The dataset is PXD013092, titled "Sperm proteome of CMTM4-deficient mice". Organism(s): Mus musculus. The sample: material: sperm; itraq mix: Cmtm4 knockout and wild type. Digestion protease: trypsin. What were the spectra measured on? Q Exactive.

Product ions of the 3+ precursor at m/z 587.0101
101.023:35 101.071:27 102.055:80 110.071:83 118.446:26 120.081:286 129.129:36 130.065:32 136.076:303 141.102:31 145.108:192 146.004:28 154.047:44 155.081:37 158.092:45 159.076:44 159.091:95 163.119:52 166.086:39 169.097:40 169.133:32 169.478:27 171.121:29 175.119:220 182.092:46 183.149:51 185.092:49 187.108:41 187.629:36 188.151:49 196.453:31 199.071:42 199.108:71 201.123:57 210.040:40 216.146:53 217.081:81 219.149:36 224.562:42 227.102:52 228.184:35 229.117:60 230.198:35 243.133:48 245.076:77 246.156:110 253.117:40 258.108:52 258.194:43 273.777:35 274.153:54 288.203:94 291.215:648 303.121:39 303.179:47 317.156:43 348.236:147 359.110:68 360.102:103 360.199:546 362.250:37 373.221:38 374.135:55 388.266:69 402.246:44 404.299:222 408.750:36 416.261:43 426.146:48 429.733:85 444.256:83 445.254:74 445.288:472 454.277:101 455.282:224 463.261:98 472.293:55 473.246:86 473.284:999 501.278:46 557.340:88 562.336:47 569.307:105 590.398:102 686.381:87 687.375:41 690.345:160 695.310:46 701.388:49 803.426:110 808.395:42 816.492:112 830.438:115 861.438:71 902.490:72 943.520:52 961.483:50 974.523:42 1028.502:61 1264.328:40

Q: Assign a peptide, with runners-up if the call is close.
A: (itraq4)-TNLLDELPESVLK(itraq4) [very high, 99%]

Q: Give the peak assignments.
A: 291.215 (y1), 404.299 (y2), 590.398 (y4), 816.492 (y6), 408.750 (y6++), 246.156 (b1), 360.199 (b2), 473.284 (b3), 701.388 (b5), 830.438 (b6), 943.520 (b7), 445.288 (a3), 102.055 (Imm-E), 145.108 (whole tag)

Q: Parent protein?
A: Serine/threonine-protein kinase VRK2 (Vrk2, Q8BN21), residues 265 to 277.

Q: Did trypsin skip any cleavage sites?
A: The peptide contains none.

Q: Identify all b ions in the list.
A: b1, b2, b3, b5, b6 and b7.

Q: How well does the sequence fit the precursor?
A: The mass error is +3.8 ppm, as the calculated m/z is 587.0079.